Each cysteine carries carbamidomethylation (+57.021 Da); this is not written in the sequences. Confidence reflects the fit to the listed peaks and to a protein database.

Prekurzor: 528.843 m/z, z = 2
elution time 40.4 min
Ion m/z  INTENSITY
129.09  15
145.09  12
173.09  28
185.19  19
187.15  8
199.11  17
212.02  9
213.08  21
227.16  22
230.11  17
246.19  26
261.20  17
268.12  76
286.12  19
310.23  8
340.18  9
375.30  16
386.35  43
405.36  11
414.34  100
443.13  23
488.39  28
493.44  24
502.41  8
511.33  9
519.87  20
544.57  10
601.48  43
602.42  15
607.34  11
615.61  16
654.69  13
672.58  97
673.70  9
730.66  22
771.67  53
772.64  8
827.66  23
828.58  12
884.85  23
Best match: ATLVGLKLNK
Certainty: almost certain, 99%
PTMs: none | Chemical formula: C48H89N13O13 | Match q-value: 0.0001 | Source protein: Large ribosomal subunit protein uL30 (rpmD, A9W4S2) | Location: 23-32 | Protein's organism: Methylorubrum extorquens | Neutral mass: 1055.671 Da | Order not fixed by the main ion series: K7-L8, N9-K10
Fragment annotation: 145.09 = a2, 173.09 = b2, 261.20 = y2, 268.12 = b3-H2O, 286.12 = b3, 386.35 = y7^2, 443.13 = y8^2, 493.44 = y9^2, 502.41 = y4, 519.87 = p-H2O^2, 615.61 = y5, 672.58 = y6, 673.70 = y6 13C, 771.67 = y7, 772.64 = y7 13C, 884.85 = y8

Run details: The sample was taken from Methylorubrum extorquens PA1. Conditions of this sample: strain: PA1; material: bacterial cells. Protein digestion was performed with trypsin. Instrument used: Orbitrap Fusion. Fragmentation used: HCD. Fragment masses are of low resolution, good to about 0.5 m/z.